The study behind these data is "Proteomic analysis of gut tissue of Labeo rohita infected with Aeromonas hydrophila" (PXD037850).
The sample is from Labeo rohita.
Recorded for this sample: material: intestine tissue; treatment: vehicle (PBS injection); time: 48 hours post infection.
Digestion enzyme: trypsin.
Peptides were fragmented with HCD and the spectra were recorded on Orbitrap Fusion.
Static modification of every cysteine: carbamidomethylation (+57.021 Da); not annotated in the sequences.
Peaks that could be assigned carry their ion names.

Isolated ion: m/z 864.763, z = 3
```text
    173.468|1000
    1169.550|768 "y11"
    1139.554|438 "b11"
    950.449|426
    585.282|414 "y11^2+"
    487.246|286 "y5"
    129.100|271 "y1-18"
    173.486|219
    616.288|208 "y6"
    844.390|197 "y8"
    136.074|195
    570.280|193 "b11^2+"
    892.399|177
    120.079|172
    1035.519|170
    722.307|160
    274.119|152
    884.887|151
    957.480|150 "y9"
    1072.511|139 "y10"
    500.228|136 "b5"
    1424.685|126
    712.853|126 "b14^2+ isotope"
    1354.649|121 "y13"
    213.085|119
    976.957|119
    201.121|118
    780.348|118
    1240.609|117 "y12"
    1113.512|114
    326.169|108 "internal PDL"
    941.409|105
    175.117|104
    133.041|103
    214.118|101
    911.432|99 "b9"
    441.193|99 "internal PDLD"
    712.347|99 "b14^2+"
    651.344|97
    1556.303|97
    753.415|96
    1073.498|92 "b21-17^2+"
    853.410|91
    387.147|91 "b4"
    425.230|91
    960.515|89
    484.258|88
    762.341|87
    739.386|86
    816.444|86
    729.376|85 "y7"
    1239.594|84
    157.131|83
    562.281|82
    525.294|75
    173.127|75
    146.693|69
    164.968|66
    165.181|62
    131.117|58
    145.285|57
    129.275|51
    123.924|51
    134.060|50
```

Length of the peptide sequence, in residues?
Length: 25 residues.

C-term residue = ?
That is lysine (K).

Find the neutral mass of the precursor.
In daltons, 2591.267, from (m/z − 1.00728) × 3.

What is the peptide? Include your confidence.
GDVDIKGPEIDVNAPDLDIEGPEGK, 99%

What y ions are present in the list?
y5, y6, y7, y8, y9, y10, y11, y12 and y13.

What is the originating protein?
Neuroblast differentiation-associated AHNAK isoform X1 (ROHU_014475, A0A498NU79), residues 914 to 938.

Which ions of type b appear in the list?
b4, b5, b9, b11 and b14.